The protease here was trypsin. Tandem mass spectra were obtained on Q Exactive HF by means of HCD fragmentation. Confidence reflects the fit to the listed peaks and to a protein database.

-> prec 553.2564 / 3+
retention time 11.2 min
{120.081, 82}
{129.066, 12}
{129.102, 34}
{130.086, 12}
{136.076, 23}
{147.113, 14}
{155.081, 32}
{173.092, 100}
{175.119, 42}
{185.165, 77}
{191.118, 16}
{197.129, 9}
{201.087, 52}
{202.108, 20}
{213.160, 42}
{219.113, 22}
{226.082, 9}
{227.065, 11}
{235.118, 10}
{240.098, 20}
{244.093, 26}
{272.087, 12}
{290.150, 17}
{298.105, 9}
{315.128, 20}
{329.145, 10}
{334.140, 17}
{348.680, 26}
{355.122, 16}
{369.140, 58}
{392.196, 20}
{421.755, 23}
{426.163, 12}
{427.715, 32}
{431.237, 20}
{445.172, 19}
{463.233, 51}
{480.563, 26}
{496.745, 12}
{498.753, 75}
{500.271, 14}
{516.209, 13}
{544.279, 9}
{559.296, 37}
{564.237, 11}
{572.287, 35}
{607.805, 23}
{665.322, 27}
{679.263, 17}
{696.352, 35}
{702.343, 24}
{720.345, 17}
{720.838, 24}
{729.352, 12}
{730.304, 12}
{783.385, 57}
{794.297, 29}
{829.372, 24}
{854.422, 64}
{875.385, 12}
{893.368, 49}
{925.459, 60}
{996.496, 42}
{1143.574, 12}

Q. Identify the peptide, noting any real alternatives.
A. AEQDAFAAASHQNAAR, probability 0.90

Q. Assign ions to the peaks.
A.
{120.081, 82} [Imm-F]
{129.066, 12} [unknown]
{129.102, 34} [unknown]
{130.086, 12} [unknown]
{136.076, 23} [unknown]
{147.113, 14} [unknown]
{155.081, 32} [unknown]
{173.092, 100} [a2]
{175.119, 42} [y1]
{185.165, 77} [unknown]
{191.118, 16} [int(AF-CO)]
{197.129, 9} [unknown]
{201.087, 52} [b2]
{202.108, 20} [unknown]
{213.160, 42} [unknown]
{219.113, 22} [int(AF)]
{226.082, 9} [unknown]
{227.065, 11} [unknown]
{235.118, 10} [unknown]
{240.098, 20} [unknown]
{244.093, 26} [int(QD)]
{272.087, 12} [unknown]
{290.150, 17} [int(AFA)]
{298.105, 9} [unknown]
{315.128, 20} [int(QDA)]
{329.145, 10} [b3]
{334.140, 17} [int(DAF)]
{348.680, 26} [y6²⁺]
{355.122, 16} [unknown]
{369.140, 58} [unknown]
{392.196, 20} [y7²⁺]
{421.755, 23} [unknown]
{426.163, 12} [b4-H2O]
{427.715, 32} [y8²⁺]
{431.237, 20} [y4]
{445.172, 19} [unknown]
{463.233, 51} [y9²⁺]
{480.563, 26} [unknown]
{496.745, 12} [unknown]
{498.753, 75} [y10²⁺]
{500.271, 14} [unknown]
{516.209, 13} [unknown]
{544.279, 9} [unknown]
{559.296, 37} [y5]
{564.237, 11} [unknown]
{572.287, 35} [y11²⁺]
{607.805, 23} [y12²⁺]
{665.322, 27} [y13²⁺]
{679.263, 17} [unknown]
{696.352, 35} [y6]
{702.343, 24} [unknown]
{720.345, 17} [y14-H2O²⁺]
{720.838, 24} [y14-NH3²⁺]
{729.352, 12} [y14²⁺]
{730.304, 12} [unknown]
{783.385, 57} [y7]
{794.297, 29} [unknown]
{829.372, 24} [unknown]
{854.422, 64} [y8]
{875.385, 12} [b9]
{893.368, 49} [unknown]
{925.459, 60} [y9]
{996.496, 42} [y10]
{1143.574, 12} [y11]